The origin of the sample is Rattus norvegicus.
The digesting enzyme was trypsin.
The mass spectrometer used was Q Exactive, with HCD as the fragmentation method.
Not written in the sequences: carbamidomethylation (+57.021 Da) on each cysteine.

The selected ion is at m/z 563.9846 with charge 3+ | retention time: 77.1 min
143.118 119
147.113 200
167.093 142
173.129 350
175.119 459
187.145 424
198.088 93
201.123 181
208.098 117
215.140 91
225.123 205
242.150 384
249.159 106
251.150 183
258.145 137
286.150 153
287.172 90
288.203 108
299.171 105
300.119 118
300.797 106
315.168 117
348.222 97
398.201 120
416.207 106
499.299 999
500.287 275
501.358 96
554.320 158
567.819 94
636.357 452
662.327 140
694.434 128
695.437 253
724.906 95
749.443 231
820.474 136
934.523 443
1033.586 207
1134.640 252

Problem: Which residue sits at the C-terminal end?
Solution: Arginine, written R.

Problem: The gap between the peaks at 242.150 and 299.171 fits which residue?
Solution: The match is glycine (G): gap 57.021, residue mass 57.021.

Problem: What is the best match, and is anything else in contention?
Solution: LQGTGVTVNALHPGVAR, 99%

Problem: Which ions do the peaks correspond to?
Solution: internal-VT-CO at 173.13 | y1 at 175.12 | internal-VT at 201.12 | b2-NH3 at 225.12 | b2 at 242.15 | internal-LH at 251.15 | internal-TGV at 258.15 | b3 at 299.17 | internal-TVN at 315.17 | y5 at 499.30 | y11^2+ at 567.82 | y6 at 636.36 | y15^2+ at 724.91 | y7 at 749.44 | y8 at 820.47 | y9 at 934.52 | y10 at 1033.59 | y11 at 1134.64

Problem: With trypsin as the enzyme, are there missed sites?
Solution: There are none.

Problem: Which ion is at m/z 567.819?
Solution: m/z 567.819 is identified as y11^2+, representing the last 11 residues (TVNALHPGVAR), charge 2+.